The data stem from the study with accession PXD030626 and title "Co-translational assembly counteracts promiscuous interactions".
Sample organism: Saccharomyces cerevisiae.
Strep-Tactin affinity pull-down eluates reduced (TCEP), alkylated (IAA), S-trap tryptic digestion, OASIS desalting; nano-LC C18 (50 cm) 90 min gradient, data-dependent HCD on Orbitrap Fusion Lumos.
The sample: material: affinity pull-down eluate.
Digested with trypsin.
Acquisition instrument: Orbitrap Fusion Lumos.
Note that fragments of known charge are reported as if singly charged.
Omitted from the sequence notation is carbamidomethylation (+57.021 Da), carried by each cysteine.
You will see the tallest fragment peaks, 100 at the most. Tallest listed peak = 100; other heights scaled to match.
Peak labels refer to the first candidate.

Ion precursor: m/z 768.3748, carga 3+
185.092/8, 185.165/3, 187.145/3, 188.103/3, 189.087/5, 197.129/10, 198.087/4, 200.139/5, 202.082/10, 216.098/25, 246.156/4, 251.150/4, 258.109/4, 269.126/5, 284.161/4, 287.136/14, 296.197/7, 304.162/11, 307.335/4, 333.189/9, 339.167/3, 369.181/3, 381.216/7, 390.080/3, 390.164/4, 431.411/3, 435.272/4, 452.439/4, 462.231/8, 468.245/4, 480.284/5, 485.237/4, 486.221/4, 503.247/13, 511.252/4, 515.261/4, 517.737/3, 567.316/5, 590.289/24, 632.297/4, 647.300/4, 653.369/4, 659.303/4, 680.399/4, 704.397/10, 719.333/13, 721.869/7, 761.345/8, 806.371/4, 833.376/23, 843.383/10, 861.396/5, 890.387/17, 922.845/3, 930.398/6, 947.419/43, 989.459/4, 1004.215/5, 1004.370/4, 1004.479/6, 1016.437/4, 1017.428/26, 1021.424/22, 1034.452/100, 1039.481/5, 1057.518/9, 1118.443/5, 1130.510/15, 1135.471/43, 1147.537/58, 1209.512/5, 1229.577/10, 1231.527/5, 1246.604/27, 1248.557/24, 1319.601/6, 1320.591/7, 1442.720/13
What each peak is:
| m/z | ion |
|---|---|
| 246.156 | y2 |
| 333.189 | y3 |
| 462.231 | y4 |
| 719.333 | y6 |
| 833.376 | y7 |
| 947.419 | y8 |
| 1034.452 | y9 |
| 1147.537 | y10 |
| 1246.604 | y11 |
| 1442.720 | y13 |
| 721.869 | y13++ |
| 189.087 | b2 |
| 390.164 | b4 |
| 503.247 | b5 |
| 861.396 | b9 |
| 1057.518 | b11 |
| 287.136 | y5-NH3++ |
| 930.398 | y8-NH3 |
| 1016.437 | y9-H2O |
| 1017.428 | y9-NH3 |
| 1130.510 | y10-NH3 |
| 1229.577 | y11-NH3 |
| 258.109 | b3-H2O |
| 485.237 | b5-H2O |
| 486.221 | b5-NH3 |
| 659.303 | b7-H2O |
| 843.383 | b9-H2O |
| 185.092 | SP internal |
| 197.129 | PV internal |
| 202.082 | SN internal |
| 284.161 | SPV internal |
| 296.197 | PVV internal |
| 381.216 | PSPV internal |
| 480.284 | PSPVV internal |
Leading candidate: STSNLSSPSPVVLSNNEQESAR [confident, 99%]
Mass error: -0.5 ppm; Matched intensity: 60%; Protein's organism: Saccharomyces cerevisiae; Order not fixed by the main ion series: S1-T2, S3-N4, S6-S9, P10-V11, E17-Q18, A21-R22